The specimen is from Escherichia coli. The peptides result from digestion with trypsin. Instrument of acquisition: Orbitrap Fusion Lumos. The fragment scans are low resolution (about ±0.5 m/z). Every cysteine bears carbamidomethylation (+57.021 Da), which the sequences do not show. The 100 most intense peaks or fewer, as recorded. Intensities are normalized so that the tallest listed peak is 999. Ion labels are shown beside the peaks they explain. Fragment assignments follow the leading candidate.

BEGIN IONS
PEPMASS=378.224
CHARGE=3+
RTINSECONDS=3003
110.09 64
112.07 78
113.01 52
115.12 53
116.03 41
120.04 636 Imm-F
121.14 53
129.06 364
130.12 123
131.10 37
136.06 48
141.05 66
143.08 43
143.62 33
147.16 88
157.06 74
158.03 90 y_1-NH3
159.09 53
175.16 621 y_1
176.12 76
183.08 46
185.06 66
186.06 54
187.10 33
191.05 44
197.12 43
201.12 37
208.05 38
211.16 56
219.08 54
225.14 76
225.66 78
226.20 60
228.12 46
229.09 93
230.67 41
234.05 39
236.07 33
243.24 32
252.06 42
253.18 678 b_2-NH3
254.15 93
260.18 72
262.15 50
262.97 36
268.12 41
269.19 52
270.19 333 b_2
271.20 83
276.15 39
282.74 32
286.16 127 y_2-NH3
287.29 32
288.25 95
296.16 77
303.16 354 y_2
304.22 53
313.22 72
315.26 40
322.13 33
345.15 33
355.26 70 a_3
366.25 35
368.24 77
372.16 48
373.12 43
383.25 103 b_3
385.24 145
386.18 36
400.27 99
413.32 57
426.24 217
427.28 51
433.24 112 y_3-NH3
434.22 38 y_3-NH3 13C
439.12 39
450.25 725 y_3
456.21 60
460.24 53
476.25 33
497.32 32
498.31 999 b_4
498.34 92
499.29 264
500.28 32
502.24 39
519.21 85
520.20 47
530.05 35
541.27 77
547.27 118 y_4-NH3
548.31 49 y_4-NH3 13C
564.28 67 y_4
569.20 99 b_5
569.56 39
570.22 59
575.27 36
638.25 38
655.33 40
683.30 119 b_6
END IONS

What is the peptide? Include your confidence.
LRIDANFKR
Confidence: 99%

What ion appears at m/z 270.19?
The identity of the m/z 270.19 peak is b_2: the first 2 residues (LR), charge 1+.

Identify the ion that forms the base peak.
Assignment for m/z 498.31: b_4, i.e. the first 4 residues (LRID), charge 1+.